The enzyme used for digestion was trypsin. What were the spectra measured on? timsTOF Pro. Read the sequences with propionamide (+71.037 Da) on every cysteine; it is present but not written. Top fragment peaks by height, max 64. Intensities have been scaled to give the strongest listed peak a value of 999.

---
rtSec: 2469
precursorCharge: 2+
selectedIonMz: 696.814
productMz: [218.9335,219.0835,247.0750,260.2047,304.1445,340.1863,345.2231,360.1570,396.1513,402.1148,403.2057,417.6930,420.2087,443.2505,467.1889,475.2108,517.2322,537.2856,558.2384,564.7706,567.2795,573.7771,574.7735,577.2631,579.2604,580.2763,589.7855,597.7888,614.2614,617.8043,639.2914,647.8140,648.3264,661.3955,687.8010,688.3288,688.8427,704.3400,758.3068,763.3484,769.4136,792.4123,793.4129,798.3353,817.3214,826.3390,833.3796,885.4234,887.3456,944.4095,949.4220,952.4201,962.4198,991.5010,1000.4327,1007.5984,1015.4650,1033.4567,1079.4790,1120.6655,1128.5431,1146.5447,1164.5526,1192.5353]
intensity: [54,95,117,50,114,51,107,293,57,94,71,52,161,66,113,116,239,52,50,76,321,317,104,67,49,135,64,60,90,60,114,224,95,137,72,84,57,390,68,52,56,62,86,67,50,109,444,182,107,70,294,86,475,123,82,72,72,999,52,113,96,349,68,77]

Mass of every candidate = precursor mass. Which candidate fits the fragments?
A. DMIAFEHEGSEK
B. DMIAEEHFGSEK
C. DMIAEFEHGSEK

Answer: B, DMIAEEHFGSEK.

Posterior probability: 99%
What each peak is:
219.0835 a2+
247.0750 b2+
360.1570 b3+
396.1513 EEH internal
420.2087 y4+
467.1889 AEEH internal
517.2322 y9++
564.7706 y10-H2O++
567.2795 y5+
573.7771 y10++
639.2914 y11++
687.8010 p-H2O++
704.3400 y6+
826.3390 b7+
833.3796 y7+
944.4095 y8-H2O+
962.4198 y8+
1033.4567 y9+
1128.5431 y10-H2O+
1146.5447 y10+